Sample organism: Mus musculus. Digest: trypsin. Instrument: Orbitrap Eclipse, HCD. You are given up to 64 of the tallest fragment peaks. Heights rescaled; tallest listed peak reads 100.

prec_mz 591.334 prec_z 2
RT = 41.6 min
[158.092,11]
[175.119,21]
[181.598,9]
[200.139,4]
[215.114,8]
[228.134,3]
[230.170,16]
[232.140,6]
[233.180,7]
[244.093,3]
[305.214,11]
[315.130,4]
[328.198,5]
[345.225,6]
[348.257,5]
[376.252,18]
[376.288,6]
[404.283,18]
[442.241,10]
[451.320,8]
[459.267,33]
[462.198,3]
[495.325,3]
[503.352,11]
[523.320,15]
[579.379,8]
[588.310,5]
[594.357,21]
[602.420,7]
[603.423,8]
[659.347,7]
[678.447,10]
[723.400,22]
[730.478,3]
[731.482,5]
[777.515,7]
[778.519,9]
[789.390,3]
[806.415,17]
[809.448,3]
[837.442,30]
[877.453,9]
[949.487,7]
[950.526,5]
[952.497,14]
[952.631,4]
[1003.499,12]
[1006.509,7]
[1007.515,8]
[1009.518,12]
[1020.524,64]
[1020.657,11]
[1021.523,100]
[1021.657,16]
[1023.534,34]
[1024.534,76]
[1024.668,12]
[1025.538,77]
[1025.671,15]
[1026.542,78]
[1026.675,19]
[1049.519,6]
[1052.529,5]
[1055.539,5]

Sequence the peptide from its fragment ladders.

The precursor at m/z 591.334, charge 2+, has a neutral mass of 1180.653 Da.

The y ladder begins at 19.018 (water plus a proton) and is read from the C-terminus:
y1 175.119: +156.101 = R
y2 232.140: +57.021 = G
y3 345.225: +113.085 = L/I
y4 459.267: +114.042 = N
y5 588.310: +129.043 = E
y6 659.347: +71.037 = A
y7 806.415: +147.068 = F
Last y ion to whole peptide (MH+): 375.25 = A with the terminal +304.21

b ions: N-terminus first, starting mass one proton (1.007):
b1 376.252: +375.245 = A with the terminal +304.21
b2 523.320: +147.068 = F
b3 594.357: +71.037 = A
b4 723.400: +129.043 = E
b5 837.442: +114.042 = N
b6 950.526: +113.084 = L/I
The last b ion falls 213.12 short of MH+ minus water, which corresponds to a gap (could be G + R, or N + V, in either order)

Peptide matched to the spectrum: (+304.21)-AFAENLGR, computed mass 1180.653 Da. The masses do not tell L from I, so that choice is not read from the ladders.

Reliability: almost certain
Identified fragments: 175.119 [y1] | 232.140 [y2] | 345.225 [y3] | 459.267 [y4] | 588.310 [y5] | 659.347 [y6] | 806.415 [y7] | 376.252 [b1] | 523.320 [b2] | 594.357 [b3] | 723.400 [b4] | 837.442 [b5] | 950.526 [b6] | 158.092 [y1-17] | 215.114 [y2-17] | 328.198 [y3-17] | 442.241 [y4-17] | 789.390 [y7-17] | 348.257 [a1] | 495.325 [a2] | 809.448 [a5] | 315.130 [internal AEN] | 462.198 [internal FAEN] | 305.214 [tag ion]